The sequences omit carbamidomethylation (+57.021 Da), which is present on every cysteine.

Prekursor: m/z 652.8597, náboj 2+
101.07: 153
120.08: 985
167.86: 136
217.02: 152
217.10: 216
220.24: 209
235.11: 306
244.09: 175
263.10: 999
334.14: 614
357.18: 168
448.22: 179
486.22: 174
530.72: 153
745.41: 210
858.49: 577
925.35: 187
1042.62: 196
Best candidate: FDAILNELEIK (90%)
Mods: none | Molecular formula: C60H97N13O19 | Calculated mass: 1303.7024 Da | Precursor mass error: +1.9 ppm | Bonds covered: 4 of 10 | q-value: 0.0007 | Protein match: Carbamoyl phosphate synthase arginine-specific large chain, chloroplastic (LOC112275723, A0A2K1L282) | Protein's organism: Physcomitrium patens | Precursor neutral mass: 1303.705 Da | Order taken from the database: F1-D2, N6-K11
Annotation: 120.08 imm F, 235.11 a2, 244.09 NE internal, 263.10 b2, 334.14 b3, 486.22 NELE internal, 745.41 y6, 858.49 y7, 1042.62 y9

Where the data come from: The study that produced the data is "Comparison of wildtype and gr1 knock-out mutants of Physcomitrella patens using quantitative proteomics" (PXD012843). The sample material stems from Physcomitrium patens. Experimental condition: material: protonema; treatment: high light; time: 1 h; mixed genotypes: wild type background (plastid roGFP2 sensor line) and gr1 knockout. Enzyme used for proteolysis: trypsin. Measured on Q Exactive (HCD).